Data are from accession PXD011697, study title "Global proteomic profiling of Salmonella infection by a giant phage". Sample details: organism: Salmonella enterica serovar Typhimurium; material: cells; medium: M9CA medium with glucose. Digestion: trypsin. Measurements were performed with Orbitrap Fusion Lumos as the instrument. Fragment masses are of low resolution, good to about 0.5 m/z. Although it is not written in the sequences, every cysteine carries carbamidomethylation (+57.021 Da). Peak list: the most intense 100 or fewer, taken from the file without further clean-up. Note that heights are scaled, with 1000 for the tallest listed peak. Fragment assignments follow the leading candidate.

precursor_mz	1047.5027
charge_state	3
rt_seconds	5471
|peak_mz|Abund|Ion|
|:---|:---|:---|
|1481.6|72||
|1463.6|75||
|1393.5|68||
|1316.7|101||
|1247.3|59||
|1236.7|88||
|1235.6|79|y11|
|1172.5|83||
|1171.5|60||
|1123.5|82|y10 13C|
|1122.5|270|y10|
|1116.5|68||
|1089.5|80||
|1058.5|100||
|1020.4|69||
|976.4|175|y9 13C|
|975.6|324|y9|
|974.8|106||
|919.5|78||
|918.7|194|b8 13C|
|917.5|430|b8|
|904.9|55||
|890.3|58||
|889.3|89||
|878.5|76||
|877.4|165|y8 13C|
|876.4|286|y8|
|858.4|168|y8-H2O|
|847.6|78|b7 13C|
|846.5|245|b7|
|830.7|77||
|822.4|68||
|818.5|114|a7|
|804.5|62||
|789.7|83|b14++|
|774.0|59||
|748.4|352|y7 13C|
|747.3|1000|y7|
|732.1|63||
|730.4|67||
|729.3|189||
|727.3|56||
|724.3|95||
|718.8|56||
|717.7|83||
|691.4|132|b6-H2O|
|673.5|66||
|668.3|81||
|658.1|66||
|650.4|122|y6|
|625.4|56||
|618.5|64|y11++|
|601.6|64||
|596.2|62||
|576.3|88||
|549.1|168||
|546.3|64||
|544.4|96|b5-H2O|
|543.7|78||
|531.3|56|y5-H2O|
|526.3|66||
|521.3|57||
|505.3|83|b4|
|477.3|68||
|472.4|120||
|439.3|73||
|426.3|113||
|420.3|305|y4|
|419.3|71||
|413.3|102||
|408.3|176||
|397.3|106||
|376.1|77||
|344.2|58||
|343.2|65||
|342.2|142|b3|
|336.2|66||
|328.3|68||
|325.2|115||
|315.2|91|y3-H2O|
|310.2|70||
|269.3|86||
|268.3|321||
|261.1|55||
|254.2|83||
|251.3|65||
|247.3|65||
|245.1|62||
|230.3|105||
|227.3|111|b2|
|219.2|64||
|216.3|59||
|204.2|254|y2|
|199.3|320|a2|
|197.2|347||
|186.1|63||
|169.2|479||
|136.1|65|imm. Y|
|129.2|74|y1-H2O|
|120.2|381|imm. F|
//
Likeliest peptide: LIDYGFHAPTMSFPVAGTLM[Oxidation]VEPTESEGK (99%)
Molecular formula: C141H214N32O45S2
Theoretical neutral mass: 3139.4882 Da
Share of listed intensity explained: 50%
Cleavages seen: 14 of 28
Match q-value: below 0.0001
Order not shown by the fragments: G5-H7, P9-P14, V15-T18, T24-E25, S26-E27, G28-K29